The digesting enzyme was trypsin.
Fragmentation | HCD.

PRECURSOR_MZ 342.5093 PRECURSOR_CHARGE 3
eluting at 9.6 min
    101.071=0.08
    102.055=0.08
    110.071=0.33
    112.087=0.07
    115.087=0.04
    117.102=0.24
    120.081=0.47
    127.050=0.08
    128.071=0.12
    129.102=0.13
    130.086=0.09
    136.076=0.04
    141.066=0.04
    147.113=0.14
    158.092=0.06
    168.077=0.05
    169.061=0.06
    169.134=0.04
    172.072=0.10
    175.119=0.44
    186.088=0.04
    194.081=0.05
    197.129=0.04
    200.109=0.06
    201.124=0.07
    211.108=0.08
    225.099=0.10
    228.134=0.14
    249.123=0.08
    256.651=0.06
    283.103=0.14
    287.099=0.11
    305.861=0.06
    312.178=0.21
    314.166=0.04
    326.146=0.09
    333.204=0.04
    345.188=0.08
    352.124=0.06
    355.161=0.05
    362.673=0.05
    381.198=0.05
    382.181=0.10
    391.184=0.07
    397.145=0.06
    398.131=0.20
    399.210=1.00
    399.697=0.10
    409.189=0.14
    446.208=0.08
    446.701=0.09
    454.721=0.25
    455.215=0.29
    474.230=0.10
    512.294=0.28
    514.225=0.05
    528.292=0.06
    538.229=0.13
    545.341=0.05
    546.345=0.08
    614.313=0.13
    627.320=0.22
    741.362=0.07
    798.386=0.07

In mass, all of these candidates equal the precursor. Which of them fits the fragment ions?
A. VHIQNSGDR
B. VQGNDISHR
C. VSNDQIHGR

B, which is VQGNDISHR. Matched b and y ions per candidate: 1 for A, 12 for B and 1 for C.

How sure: 99%
Ion assignments:
ion	m/z
y1	175.119
y2	312.178
y3	399.210
y3^2+	200.109
y4	512.294
y4^2+	256.651
y5^2+	314.166
y6	741.362
y7	798.386
y7^2+	399.697
b2	228.134
b5	514.225
y1-NH3	158.092
y3-H2O	381.198
y3-NH3	382.181
y6-NH3^2+	362.673
y7-NH3^2+	391.184
y8-H2O^2+	454.721
y8-NH3^2+	455.215
b2-NH3	211.108
int GN	172.072
int QG	186.088
int IS	201.124
int SH	225.099
int GND	287.099
imm. Q	101.071
imm. H	110.071
imm. R-NH3	112.087